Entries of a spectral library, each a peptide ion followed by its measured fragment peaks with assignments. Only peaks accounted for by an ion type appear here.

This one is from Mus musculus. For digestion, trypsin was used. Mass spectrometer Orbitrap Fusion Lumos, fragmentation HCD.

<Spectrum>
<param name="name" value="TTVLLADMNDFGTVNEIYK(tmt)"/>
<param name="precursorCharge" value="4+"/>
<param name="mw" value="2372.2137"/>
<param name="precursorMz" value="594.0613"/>
<mzs>120.081 136.076 141.066 159.076 173.128 175.108 185.092 185.165 199.180 201.123 203.103 213.160 214.119 226.082 227.175 230.077 230.170 244.093 246.090 270.173 284.160 288.134 296.197 300.156 302.171 306.145 314.207 326.244 343.161 361.118 376.276 377.145 387.260 397.245 413.240 415.255 476.145 510.330 528.340 539.339 581.366 652.423 763.458 781.465 895.508</mzs>
<intensities>0.16 0.11 0.02 0.02 0.03 0.05 0.11 0.03 0.03 0.03 0.08 0.04 0.03 0.05 0.04 0.02 0.10 0.08 0.01 0.02 0.21 0.03 0.01 0.03 0.09 0.02 0.03 0.01 0.02 0.03 0.43 0.03 0.02 0.03 0.02 0.07 0.02 0.02 0.02 1.00 0.01 0.16 0.02 0.06 0.08</intensities>
<assignment>"F immonium" "Y immonium" "GT-H2O internal" "GT internal" "TV-CO internal" "a2" "b2-H2O" "VL-CO internal" "LL-CO internal" "TV internal" "b2" "VL internal" "VN internal" "NE-H2O internal" "LL internal" "ND internal" "intact tag" "NE internal" "MN internal" "y2++" "b3-H2O" "FGT-H2O internal" "TVL-H2O internal" "LAD internal" "b3" "FGT internal" "TVL internal" "VLL internal" "VNE internal" "DMN internal" "y1" "NDF internal" "a4" "b4-H2O" "LLAD internal" "b4" "DMND internal" "b5-H2O" "b5" "y2" "b6-H2O" "y3" "y4-H2O" "y4" "y5"</assignment>
</Spectrum>
Probability: 99%

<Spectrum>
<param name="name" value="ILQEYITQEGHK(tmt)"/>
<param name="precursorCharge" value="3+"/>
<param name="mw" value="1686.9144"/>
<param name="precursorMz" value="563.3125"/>
<mzs>136.076 199.180 212.103 215.139 227.175 230.113 230.170 240.098 242.150 249.160 257.171 258.108 265.118 277.155 285.682 293.113 350.203 359.156 371.193 376.276 403.161 405.227 405.719 421.172 455.751 464.756 513.335 521.299 570.356 602.830 681.388 699.398 722.375 722.868 809.446 810.431 827.457 910.494 928.504 1041.588 1204.650</mzs>
<intensities>0.42 0.56 0.11 0.07 0.13 0.31 0.41 0.19 0.15 0.19 0.13 0.31 0.17 0.07 0.09 0.20 0.08 0.08 0.10 1.00 0.15 0.12 0.22 0.20 0.08 0.57 0.47 0.22 0.96 0.13 0.14 0.74 0.06 0.11 0.10 0.25 0.29 0.07 0.94 0.21 0.10</intensities>
<assignment>"Y immonium" "a2" "TQ-H2O internal" "IT internal" "b2" "TQ internal" "intact tag" "QE-H2O internal" "LQ internal" "YI-CO internal" "y2++" "QE internal" "EY-CO internal" "YI internal" "y3++" "EY internal" "y4++" "TQE internal" "LQE internal" "y1" "QEY-H2O internal" "y5-H2O++" "y5-NH3++" "QEY internal" "y6-H2O++" "y6++" "y2" "y7++" "y3" "y8++" "y4-H2O" "y4" "y10-H2O++" "y10-NH3++" "y5-H2O" "y5-NH3" "y5" "y6-H2O" "y6" "y7" "y8"</assignment>
</Spectrum>
Probability: 99%

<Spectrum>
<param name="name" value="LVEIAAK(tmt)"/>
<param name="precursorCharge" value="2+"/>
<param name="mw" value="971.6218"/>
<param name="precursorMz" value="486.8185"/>
<mzs>157.134 185.129 185.165 201.124 213.160 215.139 225.124 229.118 230.170 243.134 296.161 314.171 314.208 324.192 342.203 376.276 413.240 447.313 500.340 518.351 631.434 742.467 760.477 859.545</mzs>
<intensities>0.02 0.03 0.63 0.03 0.40 0.19 0.02 0.09 0.18 0.05 0.03 0.02 0.02 0.02 0.18 0.44 0.01 0.62 0.01 1.00 0.32 0.08 0.30 0.01</intensities>
<assignment>"IA-CO internal" "IA internal" "a2" "VE-CO internal" "b2" "EI-CO internal" "EI-H2O internal" "VE internal" "intact tag" "EI internal" "EIA-H2O internal" "EIA internal" "a3" "b3-H2O" "b3" "y1" "VEIA internal" "y2" "y3-H2O" "y3" "y4" "y5-H2O" "y5" "y6"</assignment>
</Spectrum>
Probability: 99%

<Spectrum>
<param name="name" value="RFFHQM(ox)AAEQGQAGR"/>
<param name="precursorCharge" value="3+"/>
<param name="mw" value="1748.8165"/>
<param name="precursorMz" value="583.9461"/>
<mzs>158.092 175.119 232.140 286.151 294.656 314.146 358.685 423.198 423.250 423.689 431.236 432.203 451.245 459.208 467.721 488.257 560.309 571.278 588.304 599.289 616.316 688.369 716.364 727.349 745.359 799.363 816.396 887.432 970.470 1070.516 1098.529</mzs>
<intensities>0.06 0.15 0.08 0.08 0.15 0.07 0.78 0.05 0.16 0.09 0.07 0.55 0.37 0.05 0.19 0.47 0.41 0.06 1.00 0.21 0.47 0.08 0.17 0.14 0.50 0.05 0.55 0.54 0.30 0.06 0.07</intensities>
<assignment>"y1-NH3" "y1" "y2" "y3-NH3" "b4++" "QGQ internal" "b5++" "b6-H2O++" "a3" "b6-NH3++" "y4" "b6++" "b3" "b7-NH3++" "b7++" "y5" "a4" "b4-NH3" "b4" "y6-NH3" "y6" "a5" "b5" "y7-H2O" "y7" "y8-NH3" "y8" "y9" "y10-CH4SO" "b9-CH4SO" "y11-CH4SO"</assignment>
</Spectrum>
Probability: 99%

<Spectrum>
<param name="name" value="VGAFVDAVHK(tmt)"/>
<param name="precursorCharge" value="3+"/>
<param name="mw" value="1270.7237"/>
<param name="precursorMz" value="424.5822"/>
<mzs>120.081 157.097 159.077 187.071 187.108 191.118 215.103 219.113 219.149 228.134 230.170 237.135 247.144 257.171 276.135 286.140 306.705 308.172 342.224 359.249 362.171 376.276 399.738 433.209 449.272 495.324 513.335 612.403 683.440 798.467 897.534</mzs>
<intensities>1.00 0.25 0.03 0.05 0.03 0.13 0.10 0.07 0.17 0.04 0.34 0.03 0.06 0.48 0.16 0.13 0.05 0.02 0.02 0.02 0.15 0.78 0.05 0.04 0.03 0.05 0.94 0.18 0.15 0.23 0.05</intensities>
<assignment>"F immonium" "b2" "DA-CO internal" "DA internal" "VD-CO internal" "AF-CO internal" "VD internal" "AF internal" "FV-CO internal" "b3" "intact tag" "VH internal" "FV internal" "y2++" "GAF internal" "VDA internal" "y3++" "AVH internal" "y4++" "y1-NH3" "FVD internal" "y1" "y5++" "AFVD internal" "y6++" "y2-H2O" "y2" "y3" "y4" "y5" "y6"</assignment>
</Spectrum>
Probability: 99%